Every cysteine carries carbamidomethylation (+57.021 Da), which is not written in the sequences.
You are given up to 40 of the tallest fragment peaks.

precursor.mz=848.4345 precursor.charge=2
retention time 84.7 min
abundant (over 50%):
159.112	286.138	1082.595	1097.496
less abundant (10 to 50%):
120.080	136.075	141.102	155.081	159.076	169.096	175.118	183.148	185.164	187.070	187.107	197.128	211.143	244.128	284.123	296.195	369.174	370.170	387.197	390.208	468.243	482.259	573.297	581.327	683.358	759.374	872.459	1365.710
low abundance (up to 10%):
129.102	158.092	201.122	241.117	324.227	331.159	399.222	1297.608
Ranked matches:
- SVGSPGEPILWSVPDR, probability 0.90
Chemical formula: C76H118N20O24
Matched intensity: 54%
Backbone bonds with an ion: 9 of 15
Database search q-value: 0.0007
Source protein: BMA-NPP-12 (bma-npp-12, A0A0H5S8B8)
Protein positions: 1818-1833
Residues whose order the peaks leave open: S1-V2, P5-E7, P8-I9, S12-V13, P14-D15
Ion assignments:
175.118	y1 +R
387.197	y3 +PD
573.297	y5 +SV
759.374	y6 +W
872.459	y7 +L
1082.595	y9 +PI
1365.710	y12 +PGE
683.358	y12++
187.107	b2 +SV
244.128	b3 +G
331.159	b4 +S
158.092	y1-NH3
370.170	y3-NH3
169.096	b2-H2O
159.112	a2
155.081	internal PG
183.148	internal PI-CO
197.128	internal VP
211.143	internal PI
284.123	internal PGE
324.227	internal PIL
Probably co-isolated: DAVITVPAYFNDSQR (2+), giving b2 187.070, b3 286.138, y3 390.208, b4 399.222, y9 1097.496, y11 1297.608

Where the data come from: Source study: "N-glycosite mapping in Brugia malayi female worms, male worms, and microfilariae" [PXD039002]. Organism(s): Brugia malayi. Conditions of this sample: material: microfilariae; time: microfilariae; treatment: PNGase F deglycosylation in 18O water; extract: total tryptic peptides (no enrichment). Protease used: trypsin. Mass spectrometer Q Exactive, fragmentation HCD.